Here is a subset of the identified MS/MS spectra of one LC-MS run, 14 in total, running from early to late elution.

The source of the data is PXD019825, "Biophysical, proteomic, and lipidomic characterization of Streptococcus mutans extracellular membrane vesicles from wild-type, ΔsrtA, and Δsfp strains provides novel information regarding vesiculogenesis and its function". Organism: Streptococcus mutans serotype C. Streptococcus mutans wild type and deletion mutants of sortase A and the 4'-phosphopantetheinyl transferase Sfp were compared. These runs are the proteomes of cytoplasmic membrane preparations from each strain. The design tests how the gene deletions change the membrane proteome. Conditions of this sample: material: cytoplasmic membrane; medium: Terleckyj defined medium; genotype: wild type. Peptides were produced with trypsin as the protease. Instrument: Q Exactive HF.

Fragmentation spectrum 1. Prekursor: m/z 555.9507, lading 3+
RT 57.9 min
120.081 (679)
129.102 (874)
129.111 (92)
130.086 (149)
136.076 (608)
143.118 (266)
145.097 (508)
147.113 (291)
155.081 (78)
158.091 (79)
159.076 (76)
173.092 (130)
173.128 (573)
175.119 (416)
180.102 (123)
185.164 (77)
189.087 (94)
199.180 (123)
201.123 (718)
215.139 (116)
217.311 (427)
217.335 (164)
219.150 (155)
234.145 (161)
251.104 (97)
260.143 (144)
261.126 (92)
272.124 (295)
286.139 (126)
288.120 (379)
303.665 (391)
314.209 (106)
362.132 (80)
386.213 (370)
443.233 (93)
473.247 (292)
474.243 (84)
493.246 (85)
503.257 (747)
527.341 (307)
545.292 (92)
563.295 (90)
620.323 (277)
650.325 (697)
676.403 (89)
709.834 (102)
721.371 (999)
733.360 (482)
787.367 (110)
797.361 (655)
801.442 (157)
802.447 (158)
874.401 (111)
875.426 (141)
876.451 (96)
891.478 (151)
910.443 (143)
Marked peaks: y1-H2O at 129.102 | y1-NH3 at 130.086 | a2 at 145.097 | y1 at 147.113 | b2-H2O at 155.081 | b2 at 173.092 | y2 at 234.145 | internal-DIG at 286.139 | b3 at 288.120 | y5-H2O at 545.292 | y6 at 620.323 | y7 at 721.371 | y9 at 891.478
Candidate: TADIGIGM[Oxidation]GITGTEVSK
ID confidence: 0.99
Likely co-fragmented peptide: SLIM[Oxidation]FPSGSR, charge 2, m/z 555.78; its peaks: y1 at 175.119 | b2 at 201.123 | b3 at 314.209 | y5 at 503.257 | y6 at 650.325 | y7 at 797.361 | y8 at 910.443

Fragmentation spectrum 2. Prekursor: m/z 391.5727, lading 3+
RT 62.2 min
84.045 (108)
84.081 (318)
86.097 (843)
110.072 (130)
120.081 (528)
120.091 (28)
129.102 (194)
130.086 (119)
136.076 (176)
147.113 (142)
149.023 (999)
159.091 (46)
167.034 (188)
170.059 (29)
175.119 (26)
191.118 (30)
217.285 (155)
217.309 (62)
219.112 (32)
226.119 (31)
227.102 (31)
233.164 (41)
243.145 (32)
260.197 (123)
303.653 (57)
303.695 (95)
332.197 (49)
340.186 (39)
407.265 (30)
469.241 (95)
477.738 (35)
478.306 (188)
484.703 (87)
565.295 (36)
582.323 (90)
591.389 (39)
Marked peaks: imm(E-H2O) at 84.045 | imm(K-NH3) at 84.081 | imm(L/I) at 86.097 | imm(F) at 120.081 | y1-H2O at 129.102 | y1-NH3 at 130.086 | y1 at 147.113 | internal-AF-CO at 191.118 | internal-AF at 219.112 | b2-NH3 at 226.119 | internal-PE at 227.102 | b2 at 243.145 | y2 at 260.197 | internal-LAF at 332.197 | internal-PEL at 340.186 | y3 at 407.265 | b4 at 469.241 | y4 at 478.306 | b5-NH3 at 565.295 | b5 at 582.323 | y5 at 591.389
Candidate: NKPELLAFIK
ID confidence: 0.99

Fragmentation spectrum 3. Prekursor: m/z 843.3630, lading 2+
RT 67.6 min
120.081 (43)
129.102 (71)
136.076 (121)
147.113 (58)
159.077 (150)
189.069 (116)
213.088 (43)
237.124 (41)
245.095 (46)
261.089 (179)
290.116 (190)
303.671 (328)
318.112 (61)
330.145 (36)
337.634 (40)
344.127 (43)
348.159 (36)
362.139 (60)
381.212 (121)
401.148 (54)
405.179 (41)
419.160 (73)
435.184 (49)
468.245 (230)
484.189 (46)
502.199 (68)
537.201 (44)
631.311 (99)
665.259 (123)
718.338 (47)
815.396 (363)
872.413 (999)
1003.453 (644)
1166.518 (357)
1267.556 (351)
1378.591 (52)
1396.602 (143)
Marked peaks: imm(F) at 120.081 | y1-H2O at 129.102 | imm(Y) at 136.076 | y1 at 147.113 | b2 at 159.077 | internal-GM at 189.069 | internal-ME at 261.089 | b3 at 290.116 | internal-GME at 318.112 | internal-MET-H2O at 344.127 | internal-MET at 362.139 | y3 at 381.212 | b4-H2O at 401.148 | internal-GPSY at 405.179 | b4 at 419.160 | internal-PSYS at 435.184 | y4 at 468.245 | b5-H2O at 502.199 | y5 at 631.311 | b6-H2O at 665.259 | y6 at 718.338 | y7 at 815.396 | y8 at 872.413 | y9 at 1003.453 | y10 at 1166.518 | y11 at 1267.556 | y12-H2O at 1378.591 | y12 at 1396.602
Candidate: TGMETYMGPSYSSFK
ID confidence: 0.99

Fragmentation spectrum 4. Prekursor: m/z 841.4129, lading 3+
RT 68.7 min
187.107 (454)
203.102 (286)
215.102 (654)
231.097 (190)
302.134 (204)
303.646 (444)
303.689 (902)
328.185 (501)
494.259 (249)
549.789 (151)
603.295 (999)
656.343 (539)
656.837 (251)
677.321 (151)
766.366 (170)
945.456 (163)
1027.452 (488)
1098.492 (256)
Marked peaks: a2 at 187.107 | internal-ET-CO at 203.102 | b2 at 215.102 | internal-ET at 231.097 | b3 at 328.185 | y5 at 603.295 | b12++ at 656.343 | internal-PIHDVD at 677.321 | y6 at 766.366 | y9 at 1027.452 | y10 at 1098.492
Candidate: DVLLGHPIHDVDIASSSYPEETK
ID confidence: 0.90

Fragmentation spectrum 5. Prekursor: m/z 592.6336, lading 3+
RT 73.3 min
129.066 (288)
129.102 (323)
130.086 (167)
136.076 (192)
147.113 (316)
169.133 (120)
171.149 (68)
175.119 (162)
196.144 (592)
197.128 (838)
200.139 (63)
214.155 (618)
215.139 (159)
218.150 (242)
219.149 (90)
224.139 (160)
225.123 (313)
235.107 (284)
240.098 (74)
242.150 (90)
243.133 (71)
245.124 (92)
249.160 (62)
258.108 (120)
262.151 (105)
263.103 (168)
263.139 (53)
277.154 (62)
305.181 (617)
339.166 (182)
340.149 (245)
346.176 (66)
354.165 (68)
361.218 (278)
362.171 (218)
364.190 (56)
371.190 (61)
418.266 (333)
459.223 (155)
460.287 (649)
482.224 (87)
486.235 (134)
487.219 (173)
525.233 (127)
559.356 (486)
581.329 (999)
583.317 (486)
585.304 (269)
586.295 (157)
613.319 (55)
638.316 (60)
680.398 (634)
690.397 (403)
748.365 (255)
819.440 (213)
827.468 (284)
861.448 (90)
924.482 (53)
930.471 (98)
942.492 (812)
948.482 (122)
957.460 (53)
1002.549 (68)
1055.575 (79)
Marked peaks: y1 at 175.119 | a2 at 215.139 | b2-H2O at 225.123 | b2 at 243.133 | y2-NH3 at 245.124 | y2 at 262.151 | b3-H2O at 354.165 | y3 at 361.218 | internal-IEQ at 371.190 | y4 at 460.287 | b4-H2O at 482.224 | y5 at 559.356 | b5 at 613.319 | y6 at 690.397 | y7 at 819.440 | y8-H2O at 930.471 | y8 at 948.482 | b8 at 957.460
Candidate: EIEQLTNEEMVVVSR
ID confidence: 0.99

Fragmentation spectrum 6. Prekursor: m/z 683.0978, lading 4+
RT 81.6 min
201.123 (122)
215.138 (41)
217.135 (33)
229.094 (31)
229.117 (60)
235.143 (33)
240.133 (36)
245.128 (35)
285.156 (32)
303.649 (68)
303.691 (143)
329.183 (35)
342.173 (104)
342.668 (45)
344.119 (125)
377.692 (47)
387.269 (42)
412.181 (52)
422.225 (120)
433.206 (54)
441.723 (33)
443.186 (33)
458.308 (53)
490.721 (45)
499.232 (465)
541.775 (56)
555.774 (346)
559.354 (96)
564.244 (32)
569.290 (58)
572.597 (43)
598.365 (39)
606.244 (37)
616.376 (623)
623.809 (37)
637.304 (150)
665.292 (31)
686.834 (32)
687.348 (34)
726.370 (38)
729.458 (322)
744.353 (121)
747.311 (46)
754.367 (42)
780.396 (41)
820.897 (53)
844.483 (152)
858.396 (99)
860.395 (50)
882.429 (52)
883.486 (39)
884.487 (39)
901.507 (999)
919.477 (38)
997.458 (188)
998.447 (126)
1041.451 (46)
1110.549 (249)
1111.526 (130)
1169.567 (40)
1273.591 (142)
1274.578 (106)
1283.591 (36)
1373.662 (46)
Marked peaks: internal-DI-CO at 201.123 | internal-GNG at 229.094 | internal-DI at 229.117 | internal-NGI at 285.156 | internal-GTAV at 329.183 | b6++ at 342.173 | internal-DGNG at 344.119 | b7++ at 377.692 | y3 at 387.269 | b4 at 422.225 | b8-NH3++ at 433.206 | b8++ at 441.723 | y4 at 458.308 | b9-NH3++ at 490.721 | b9++ at 499.232 | b10++ at 555.774 | y5 at 559.354 | b5 at 569.290 | b16+++ at 572.597 | y6-H2O at 598.365 | y6 at 616.376 | b11++ at 637.304 | b12++ at 686.834 | y7 at 729.458 | b13++ at 744.353 | b7 at 754.367 | y8 at 844.483 | b16++ at 858.396 | b8 at 882.429 | y9-H2O at 883.486 | y9-NH3 at 884.487 | y9 at 901.507 | b9 at 997.458 | b10 at 1110.549 | b11 at 1273.591
Candidate: RAGHFNAQDIYVDGNGIGDIGTAVLR
ID confidence: 0.99

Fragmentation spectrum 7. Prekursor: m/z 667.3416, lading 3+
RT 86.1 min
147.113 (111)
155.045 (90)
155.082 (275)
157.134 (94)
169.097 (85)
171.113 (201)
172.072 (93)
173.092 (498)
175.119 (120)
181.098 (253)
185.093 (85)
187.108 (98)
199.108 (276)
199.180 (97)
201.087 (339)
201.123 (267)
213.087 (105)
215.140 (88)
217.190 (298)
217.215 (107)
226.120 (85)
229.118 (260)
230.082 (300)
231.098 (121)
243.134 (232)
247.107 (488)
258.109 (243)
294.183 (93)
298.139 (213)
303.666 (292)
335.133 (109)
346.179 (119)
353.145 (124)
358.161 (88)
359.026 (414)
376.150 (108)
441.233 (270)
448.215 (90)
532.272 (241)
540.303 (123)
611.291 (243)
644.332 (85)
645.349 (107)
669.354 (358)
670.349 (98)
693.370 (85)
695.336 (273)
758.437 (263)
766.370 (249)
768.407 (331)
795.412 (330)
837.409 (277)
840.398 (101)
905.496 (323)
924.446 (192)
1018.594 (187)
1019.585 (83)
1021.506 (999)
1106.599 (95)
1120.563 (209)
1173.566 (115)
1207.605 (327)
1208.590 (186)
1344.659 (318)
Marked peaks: a2 at 173.092 | y1 at 175.119 | b2 at 201.087 | b3 at 258.109 | internal-PEA at 298.139 | y4 at 611.291 | y6 at 795.412 | y7 at 924.446 | y8 at 1021.506 | y9 at 1120.563 | y10 at 1207.605 | y11 at 1344.659
Candidate: AEGVSIVHSVPEALSWYR
ID confidence: 0.90

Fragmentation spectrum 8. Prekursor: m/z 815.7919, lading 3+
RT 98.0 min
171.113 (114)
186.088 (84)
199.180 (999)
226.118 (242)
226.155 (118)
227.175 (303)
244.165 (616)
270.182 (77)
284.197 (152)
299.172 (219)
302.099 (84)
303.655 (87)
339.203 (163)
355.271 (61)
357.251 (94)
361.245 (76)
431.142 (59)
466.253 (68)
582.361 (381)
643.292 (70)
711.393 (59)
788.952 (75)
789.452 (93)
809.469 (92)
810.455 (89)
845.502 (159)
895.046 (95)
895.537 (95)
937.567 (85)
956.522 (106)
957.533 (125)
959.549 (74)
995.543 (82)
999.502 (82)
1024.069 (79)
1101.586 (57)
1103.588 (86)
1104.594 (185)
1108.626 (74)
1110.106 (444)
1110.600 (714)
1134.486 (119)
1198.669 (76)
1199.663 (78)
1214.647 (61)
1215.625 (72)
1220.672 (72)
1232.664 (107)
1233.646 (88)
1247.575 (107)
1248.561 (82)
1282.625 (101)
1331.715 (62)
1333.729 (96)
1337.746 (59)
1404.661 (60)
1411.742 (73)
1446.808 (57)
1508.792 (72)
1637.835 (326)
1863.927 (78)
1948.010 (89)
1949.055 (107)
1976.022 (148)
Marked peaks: internal-IG at 171.113 | a2 at 199.180 | internal-PQ at 226.118 | y2-H2O at 226.155 | b2 at 227.175 | y2 at 244.165 | b3 at 284.197 | internal-GDE at 302.099 | internal-PQL at 339.203 | y3 at 357.251 | internal-GDEE at 431.142 | y5 at 582.361 | y6 at 711.393 | y14++ at 788.952 | y14++ isotope at 789.452 | y15++ at 845.502 | y16++ at 895.046 | y8 at 937.567 | y17++ at 959.549 | y18++ at 1024.069 | b20++ at 1101.586 | y20++ at 1110.106 | y20++ isotope at 1110.600 | y11 at 1220.672 | b14 at 1508.792
Candidate: IIGDEEVITVRPADLIEPQLPK
ID confidence: 0.99

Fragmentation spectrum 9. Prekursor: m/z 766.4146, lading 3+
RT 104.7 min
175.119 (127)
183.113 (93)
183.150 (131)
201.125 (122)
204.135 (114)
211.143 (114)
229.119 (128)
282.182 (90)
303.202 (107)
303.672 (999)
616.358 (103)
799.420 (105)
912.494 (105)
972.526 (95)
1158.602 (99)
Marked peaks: y2 at 204.135 | y3 at 303.202 | y6 at 616.358 | b7 at 799.420 | b8 at 912.494 | y9 at 972.526 | y11 at 1158.602
Candidate: EKAEVELLQVDADLQAEIVGK
ID confidence: 0.90

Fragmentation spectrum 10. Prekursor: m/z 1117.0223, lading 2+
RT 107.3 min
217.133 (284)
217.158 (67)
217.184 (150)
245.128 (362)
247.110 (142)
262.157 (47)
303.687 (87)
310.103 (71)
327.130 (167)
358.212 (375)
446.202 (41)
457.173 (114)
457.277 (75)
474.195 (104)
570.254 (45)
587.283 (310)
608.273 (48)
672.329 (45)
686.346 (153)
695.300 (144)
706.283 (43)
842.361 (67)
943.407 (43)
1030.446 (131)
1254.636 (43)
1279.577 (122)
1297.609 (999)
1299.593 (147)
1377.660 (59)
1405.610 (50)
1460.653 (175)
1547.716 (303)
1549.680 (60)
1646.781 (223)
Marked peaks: internal-PF-CO at 217.133 | internal-PF at 245.128 | b3-NH3 at 310.103 | b3 at 327.130 | internal-PFL at 358.212 | a4 at 446.202 | b4-NH3 at 457.173 | internal-PFLV at 457.277 | b4 at 474.195 | b5-NH3 at 570.254 | b5 at 587.283 | y5 at 608.273 | b6 at 686.346 | y6 at 695.300 | y7 at 842.361 | y8 at 943.407 | y9 at 1030.446 | y12-H2O at 1279.577 | y12 at 1297.609 | y13 at 1460.653 | y14 at 1547.716 | y15 at 1646.781
Candidate: NDPFLVSYPGLSTFSSNMEK
ID confidence: 0.99

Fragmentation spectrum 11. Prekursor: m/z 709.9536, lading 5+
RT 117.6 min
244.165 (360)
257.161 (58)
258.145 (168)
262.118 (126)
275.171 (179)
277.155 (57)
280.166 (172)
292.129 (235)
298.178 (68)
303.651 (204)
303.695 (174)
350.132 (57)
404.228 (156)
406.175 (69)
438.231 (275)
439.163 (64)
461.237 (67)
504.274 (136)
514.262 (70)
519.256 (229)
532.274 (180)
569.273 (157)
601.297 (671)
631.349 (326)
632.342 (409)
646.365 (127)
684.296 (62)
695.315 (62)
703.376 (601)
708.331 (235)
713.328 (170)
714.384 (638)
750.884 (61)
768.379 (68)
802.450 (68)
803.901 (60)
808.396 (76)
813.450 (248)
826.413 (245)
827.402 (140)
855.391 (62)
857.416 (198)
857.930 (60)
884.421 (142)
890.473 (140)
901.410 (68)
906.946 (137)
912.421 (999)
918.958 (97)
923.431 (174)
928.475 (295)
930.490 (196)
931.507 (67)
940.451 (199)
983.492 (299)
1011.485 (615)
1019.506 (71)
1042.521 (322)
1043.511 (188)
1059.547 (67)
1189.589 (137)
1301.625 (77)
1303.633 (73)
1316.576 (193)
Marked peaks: internal-GFG at 262.118 | internal-PSL-H2O at 280.166 | internal-PSL at 298.178 | y3 at 404.228 | internal-PSLY at 461.237 | y4 at 519.256 | internal-PSLYA at 532.274 | internal-PSLYAV at 631.349 | y5 at 632.342 | y6 at 703.376 | b6 at 708.331 | a7 at 827.402 | b7 at 855.391 | a8 at 884.421 | b8 at 912.421 | y8 at 930.490 | a9 at 983.492 | b9 at 1011.485 | y9-NH3 at 1042.521 | y9 at 1059.547
Candidate: RTYTEGFGVPSLYAVYQNPTGNAENIALDWAK
ID confidence: 0.90

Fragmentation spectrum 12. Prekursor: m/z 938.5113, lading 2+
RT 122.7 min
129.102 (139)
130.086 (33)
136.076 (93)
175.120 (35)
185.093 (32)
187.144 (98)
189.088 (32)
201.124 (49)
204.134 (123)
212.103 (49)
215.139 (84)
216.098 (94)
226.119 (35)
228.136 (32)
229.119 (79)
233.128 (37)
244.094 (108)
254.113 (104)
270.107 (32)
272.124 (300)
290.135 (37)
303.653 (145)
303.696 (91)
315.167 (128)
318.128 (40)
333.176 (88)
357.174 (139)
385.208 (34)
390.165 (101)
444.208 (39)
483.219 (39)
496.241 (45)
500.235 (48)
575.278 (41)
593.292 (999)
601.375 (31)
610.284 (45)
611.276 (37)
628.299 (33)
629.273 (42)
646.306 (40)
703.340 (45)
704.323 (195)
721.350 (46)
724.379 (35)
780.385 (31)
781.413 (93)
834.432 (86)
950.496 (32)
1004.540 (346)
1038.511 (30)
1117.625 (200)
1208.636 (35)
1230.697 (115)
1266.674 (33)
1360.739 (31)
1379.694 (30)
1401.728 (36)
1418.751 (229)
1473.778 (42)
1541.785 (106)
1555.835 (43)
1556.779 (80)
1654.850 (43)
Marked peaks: y1-H2O at 129.102 | y1-NH3 at 130.086 | imm(Y) at 136.076 | internal-TI-CO at 187.144 | b2 at 189.088 | y2 at 204.134 | internal-TI at 215.139 | internal-NE-CO at 216.098 | internal-QP at 226.119 | internal-IN at 228.136 | internal-NE at 244.094 | b3-H2O at 272.124 | b3 at 290.135 | y3-H2O at 315.167 | y3 at 333.176 | internal-INE at 357.174 | b4-H2O at 385.208 | internal-PYE at 390.165 | y4 at 496.241 | b5-NH3 at 500.235 | y5-H2O at 575.278 | y5 at 593.292 | b6-H2O at 628.299 | b6-NH3 at 629.273 | b6 at 646.306 | y6-H2O at 703.340 | y6-NH3 at 704.323 | y6 at 721.350 | y7 at 834.432 | y9 at 1004.540 | y10 at 1117.625 | y11 at 1230.697 | y13 at 1473.778 | b15-H2O at 1654.850
Candidate: STTINEIIGLLQPYEGK
ID confidence: 0.99

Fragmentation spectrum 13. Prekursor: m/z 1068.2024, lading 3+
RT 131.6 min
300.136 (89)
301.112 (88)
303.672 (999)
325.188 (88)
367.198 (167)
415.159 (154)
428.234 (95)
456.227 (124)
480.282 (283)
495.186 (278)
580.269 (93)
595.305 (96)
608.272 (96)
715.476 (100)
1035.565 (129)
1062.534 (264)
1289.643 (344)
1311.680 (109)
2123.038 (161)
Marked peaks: internal-PMA at 300.136 | b3 at 301.112 | internal-NPI at 325.188 | y3 at 367.198 | b4 at 415.159 | internal-PMAGV at 456.227 | y4 at 480.282 | b5-NH3 at 495.186 | y5 at 595.305 | b6-NH3 at 608.272 | y9 at 1035.565 | prec-NH3+++ at 1062.534 | y23++ at 1289.643 | y18 at 2123.038
Candidate: NADNPIPMAGVPYHSAQQYIDVLIDLGYK
ID confidence: 0.90

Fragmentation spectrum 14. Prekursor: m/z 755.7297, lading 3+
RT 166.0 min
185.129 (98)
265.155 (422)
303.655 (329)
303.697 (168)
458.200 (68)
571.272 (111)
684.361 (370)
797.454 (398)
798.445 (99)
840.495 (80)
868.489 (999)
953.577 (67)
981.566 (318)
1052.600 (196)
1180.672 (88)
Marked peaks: internal-LA at 185.129 | y2 at 265.155 | b4 at 458.200 | b6 at 684.361 | b7 at 797.454 | a8 at 840.495 | b8 at 868.489 | a9 at 953.577 | b9 at 981.566 | b10 at 1052.600 | b11 at 1180.672
Candidate: GREDLLLALAQSFEEQSLFV
ID confidence: 0.90